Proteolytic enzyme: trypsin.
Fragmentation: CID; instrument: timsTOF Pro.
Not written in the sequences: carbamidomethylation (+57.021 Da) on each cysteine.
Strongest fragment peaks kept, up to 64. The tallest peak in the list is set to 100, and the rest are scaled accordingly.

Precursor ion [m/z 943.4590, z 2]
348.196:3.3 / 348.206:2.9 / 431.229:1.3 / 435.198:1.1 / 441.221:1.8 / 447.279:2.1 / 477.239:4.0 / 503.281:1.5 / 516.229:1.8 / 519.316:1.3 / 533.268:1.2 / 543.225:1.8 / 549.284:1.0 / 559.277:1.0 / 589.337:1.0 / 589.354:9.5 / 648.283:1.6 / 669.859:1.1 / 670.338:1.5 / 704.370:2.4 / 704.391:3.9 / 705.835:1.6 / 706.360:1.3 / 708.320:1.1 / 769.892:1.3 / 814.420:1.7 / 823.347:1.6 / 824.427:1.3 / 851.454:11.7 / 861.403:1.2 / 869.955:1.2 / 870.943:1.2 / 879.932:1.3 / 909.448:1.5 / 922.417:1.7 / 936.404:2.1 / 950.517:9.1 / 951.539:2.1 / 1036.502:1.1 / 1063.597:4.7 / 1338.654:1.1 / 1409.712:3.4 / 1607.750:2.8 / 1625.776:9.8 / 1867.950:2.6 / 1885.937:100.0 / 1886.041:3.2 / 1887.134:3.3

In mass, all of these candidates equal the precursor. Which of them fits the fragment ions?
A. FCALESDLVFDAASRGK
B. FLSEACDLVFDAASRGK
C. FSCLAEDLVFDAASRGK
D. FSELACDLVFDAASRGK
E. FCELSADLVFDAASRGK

B, FLSEACDLVFDAASRGK. b and y ion matches: 5 for A, 10 for B, 5 for C, 8 for D and 5 for E.

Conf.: 99%
Identified fragments: {"b3": 348.196, "y4": 447.279, "b4": 477.239, "y6": 589.337, "y7": 704.370, "b6": 708.320, "b7": 823.347, "y8": 851.454, "b16-H2O++": 861.403, "b8": 936.404, "y9": 950.517, "y10": 1063.597, "y12": 1338.654, "y13": 1409.712, "y15-H2O": 1607.750, "y15": 1625.776, "precursor": 1885.937}